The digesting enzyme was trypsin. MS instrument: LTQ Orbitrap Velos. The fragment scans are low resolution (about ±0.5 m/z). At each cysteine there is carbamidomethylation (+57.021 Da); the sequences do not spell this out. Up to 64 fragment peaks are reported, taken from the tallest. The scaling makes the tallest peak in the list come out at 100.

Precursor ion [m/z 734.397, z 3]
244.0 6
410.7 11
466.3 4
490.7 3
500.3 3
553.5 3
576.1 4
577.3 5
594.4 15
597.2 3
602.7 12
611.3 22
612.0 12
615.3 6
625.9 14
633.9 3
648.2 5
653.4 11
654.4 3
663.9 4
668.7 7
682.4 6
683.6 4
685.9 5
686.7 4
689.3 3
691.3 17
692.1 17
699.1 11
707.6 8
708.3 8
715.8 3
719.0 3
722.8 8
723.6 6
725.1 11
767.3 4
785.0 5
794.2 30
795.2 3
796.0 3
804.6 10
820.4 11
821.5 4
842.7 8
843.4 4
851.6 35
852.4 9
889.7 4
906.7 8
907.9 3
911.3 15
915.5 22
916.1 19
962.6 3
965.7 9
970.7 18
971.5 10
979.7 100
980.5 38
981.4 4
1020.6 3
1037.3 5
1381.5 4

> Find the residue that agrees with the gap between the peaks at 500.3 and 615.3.
The gap equals 115.0 and corresponds to aspartate (D), which has a residue mass of 115.0.

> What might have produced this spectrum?
SGVKKDLHDANTDLIGRHPK, almost certain, 99%

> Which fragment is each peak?
410.7 is y7++ | 500.3 is b5+ | 577.3 is y5-NH3+ | 594.4 is y5+ | 611.3 is y11++ | 615.3 is b6+ | 633.9 is b12++ | 653.4 is y17+++ or b18+++ | 682.4 is b13-H2O++ | 691.3 is b13++ | 707.6 is y6+ | 794.2 is y14++ | 804.6 is b15++ | 820.4 is y7+ | 821.5 is y7+ M+1 | 851.6 is y15++ | 911.3 is b17++ | 915.5 is y16++ | 962.6 is b9-H2O+ | 970.7 is b18-H2O++ or y17-H2O++ | 979.7 is y17++ or b18++

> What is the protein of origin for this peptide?
Monocarboxylate transporter 1 (SLC16A1, P53985), residues 220 to 239.

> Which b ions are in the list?
b5, b6, b12, b13, b15 and b17.

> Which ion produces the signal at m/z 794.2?
The ion y14++ accounts for m/z 794.2: the last 14 residues (LHDANTDLIGRHPK), charge 2+.

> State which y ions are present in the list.
y5, y6, y7, y11, y14, y15 and y16.